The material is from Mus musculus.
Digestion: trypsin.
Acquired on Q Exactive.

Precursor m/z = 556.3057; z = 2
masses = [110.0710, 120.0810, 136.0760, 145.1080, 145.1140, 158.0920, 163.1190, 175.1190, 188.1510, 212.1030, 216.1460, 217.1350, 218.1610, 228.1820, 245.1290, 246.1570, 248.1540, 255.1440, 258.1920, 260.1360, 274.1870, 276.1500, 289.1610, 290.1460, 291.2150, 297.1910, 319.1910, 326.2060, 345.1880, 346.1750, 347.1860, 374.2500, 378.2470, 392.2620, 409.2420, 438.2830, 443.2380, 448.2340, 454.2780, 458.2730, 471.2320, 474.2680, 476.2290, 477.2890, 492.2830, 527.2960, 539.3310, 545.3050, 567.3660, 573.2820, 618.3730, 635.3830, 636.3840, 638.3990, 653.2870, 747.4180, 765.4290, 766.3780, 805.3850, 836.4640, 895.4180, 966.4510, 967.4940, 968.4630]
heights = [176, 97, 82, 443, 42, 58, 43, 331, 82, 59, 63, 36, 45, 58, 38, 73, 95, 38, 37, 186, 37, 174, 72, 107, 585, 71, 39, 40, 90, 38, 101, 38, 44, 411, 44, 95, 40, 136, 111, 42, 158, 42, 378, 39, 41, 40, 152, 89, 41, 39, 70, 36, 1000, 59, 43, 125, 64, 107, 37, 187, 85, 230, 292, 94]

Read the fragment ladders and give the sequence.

Precursor (2+) at m/z 556.3057: neutral mass 1110.597 Da.

Take water plus a proton (19.018) as the start and read the y series from the C-terminus:
y1 291.2150: +272.1972 = K(+144.10)
y2 392.2620: +101.0470 = T
y3 539.3310: +147.0690 = F
y4 636.3840: +97.0530 = P
y5 765.4290: +129.0450 = E
y6 836.4640: +71.0350 = A
From: last y ion; to: whole peptide (MH+); difference: 275.14 = M with the terminal +144.10

b ladder from the N-terminus, baseline proton = 1.007:
b1 276.1500: +275.1427 = M with the terminal +144.10
b2 347.1860: +71.0360 = A
b3 476.2290: +129.0430 = E
b4 573.2820: +97.0530 = P
Final b -> MH+ less water: 520.31 = a gap, left open

With a calculated mass of 1110.599 Da, [+144.1021]-MAEPFTK[+144.1021] is the matched peptide.

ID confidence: 0.99
Peak identities:
ion	m/z
y4+	636.3840
y1+	291.2150
intact tag	145.1080
y2+	392.2620
b3+	476.2290
y6+	836.4640
b1+	276.1500
y3+	539.3310
a3+	448.2340
y5-H2O+	747.4180
b2+	347.1860
Imm-F	120.0810
a1+	248.1540
y4-H2O+	618.3730
y5+	765.4290
b4+	573.2820
a2+	319.1910
internal-PF	245.1290
internal-PFT	346.1750
y2-H2O+	374.2500
y1-NH3+	274.1870
internal-PF-CO	217.1350